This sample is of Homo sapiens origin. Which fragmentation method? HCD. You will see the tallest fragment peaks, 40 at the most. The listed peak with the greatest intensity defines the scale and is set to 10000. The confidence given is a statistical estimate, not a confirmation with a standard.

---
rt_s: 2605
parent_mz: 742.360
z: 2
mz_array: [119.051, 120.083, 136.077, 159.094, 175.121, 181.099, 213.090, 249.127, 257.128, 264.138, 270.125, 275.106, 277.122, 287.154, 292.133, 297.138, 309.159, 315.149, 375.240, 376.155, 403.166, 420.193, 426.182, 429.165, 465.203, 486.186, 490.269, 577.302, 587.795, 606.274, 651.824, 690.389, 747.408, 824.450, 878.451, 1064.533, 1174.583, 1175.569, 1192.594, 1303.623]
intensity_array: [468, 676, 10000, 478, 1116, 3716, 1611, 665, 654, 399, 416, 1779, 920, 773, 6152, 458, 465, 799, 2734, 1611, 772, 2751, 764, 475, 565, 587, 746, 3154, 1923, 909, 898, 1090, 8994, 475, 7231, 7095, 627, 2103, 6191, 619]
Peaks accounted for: [(136.077, "immonium Y"), (159.094, "immonium W"), (175.121, "y1"), (257.128, "internal-QQ"), (264.138, "a2"), (275.106, "b2-17"), (287.154, "internal-QW-28"), (292.133, "b2"), (315.149, "internal-QW"), (375.240, "y3"), (403.166, "b3-17"), (420.193, "b3"), (490.269, "y4"), (577.302, "y5"), (587.795, "y10-18^2"), (606.274, "b4"), (651.824, "y11-18^2"), (690.389, "y6"), (747.408, "y7"), (878.451, "y8"), (1064.533, "y9"), (1174.583, "y10-18"), (1175.569, "y10-17"), (1192.594, "y10"), (1303.623, "y11-17")]
Top candidate: YQQWMGLSDSIR
Probability: 99%
Not ruled out: nothing close
Calculated mass: 1482.6925 Da | Share of listed intensity explained: 83% | Neutral mass: 1482.705 Da | Order not shown by the fragments: Y1-Q2, S10-I11